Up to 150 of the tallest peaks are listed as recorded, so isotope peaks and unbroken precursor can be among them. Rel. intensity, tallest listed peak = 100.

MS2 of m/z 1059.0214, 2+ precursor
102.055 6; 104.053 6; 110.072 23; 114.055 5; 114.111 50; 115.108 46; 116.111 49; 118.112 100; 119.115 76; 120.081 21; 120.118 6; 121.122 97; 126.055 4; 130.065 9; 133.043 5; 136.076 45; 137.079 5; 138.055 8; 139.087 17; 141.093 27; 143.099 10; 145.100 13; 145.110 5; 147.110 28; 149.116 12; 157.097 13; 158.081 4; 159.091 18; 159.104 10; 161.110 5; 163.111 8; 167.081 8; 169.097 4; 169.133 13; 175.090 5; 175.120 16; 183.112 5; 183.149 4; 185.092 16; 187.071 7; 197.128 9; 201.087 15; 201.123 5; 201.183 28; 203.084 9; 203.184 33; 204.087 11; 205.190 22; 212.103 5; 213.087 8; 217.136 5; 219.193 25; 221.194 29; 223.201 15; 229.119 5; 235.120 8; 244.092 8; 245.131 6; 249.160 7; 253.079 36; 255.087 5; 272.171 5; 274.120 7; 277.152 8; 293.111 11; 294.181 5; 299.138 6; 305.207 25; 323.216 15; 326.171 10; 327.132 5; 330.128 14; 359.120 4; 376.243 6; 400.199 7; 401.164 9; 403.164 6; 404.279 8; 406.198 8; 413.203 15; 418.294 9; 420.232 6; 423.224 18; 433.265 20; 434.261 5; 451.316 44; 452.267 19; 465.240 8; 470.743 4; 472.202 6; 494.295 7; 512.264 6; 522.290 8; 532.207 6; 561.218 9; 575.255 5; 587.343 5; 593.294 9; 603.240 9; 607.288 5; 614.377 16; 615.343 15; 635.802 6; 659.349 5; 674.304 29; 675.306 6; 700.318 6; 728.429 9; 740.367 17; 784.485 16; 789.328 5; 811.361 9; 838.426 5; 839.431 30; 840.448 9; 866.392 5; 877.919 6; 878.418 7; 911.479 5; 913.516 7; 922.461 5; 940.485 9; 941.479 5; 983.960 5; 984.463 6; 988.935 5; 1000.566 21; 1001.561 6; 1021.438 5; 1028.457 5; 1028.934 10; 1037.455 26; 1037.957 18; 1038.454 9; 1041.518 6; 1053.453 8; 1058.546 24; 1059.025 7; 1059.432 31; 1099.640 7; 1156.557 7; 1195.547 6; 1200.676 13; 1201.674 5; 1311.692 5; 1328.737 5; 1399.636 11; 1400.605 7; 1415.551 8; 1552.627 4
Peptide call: AMAEEAWQTVSEGLYK[+304.2054]
Est. probability: 99%
PTMs: an iTRAQ 8-plex tag on K16; Calculated mass: 2116.0454 Da; Error: -8.1 ppm; Bond coverage: 13 of 15; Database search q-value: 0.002; Observed mass: 2116.028 Da; Order not fixed by the main ion series: A1-M2, G13-L14
Fragment assignments: 102.055 [imm. E], 104.053 [imm. M], 114.111 [tag reporter], 115.108 [tag reporter], 116.111 [tag reporter], 118.112 [tag reporter], 119.115 [tag reporter], 120.118 [tag reporter], 121.122 [tag reporter], 136.076 [imm. Y], 137.079 [imm. Y 13C], 159.091 [imm. W], 175.090 [a2+], 203.084 [b2+], 274.120 [b3+], 403.164 [b4+], 451.316 [y1+], 532.207 [b5+], 603.240 [b6+], 614.377 [y2+], 784.485 [y4+], 789.328 [b7+], 913.516 [y5+], 922.461 [y13++], 1000.566 [y6+], 1001.561 [y6+ 13C], 1059.025 [parent++], 1099.640 [y7+], 1200.676 [y8+], 1201.674 [y8+ 13C], 1311.692 [y9-NH3+], 1328.737 [y9+]

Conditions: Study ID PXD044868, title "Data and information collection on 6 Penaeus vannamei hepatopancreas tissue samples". This one is from Penaeus vannamei. Experimental condition: material: hepatopancreas; treatment: white spot syndrome virus infection; time: 12 h post infection. Digestion: trypsin. The instrument was Q Exactive HF.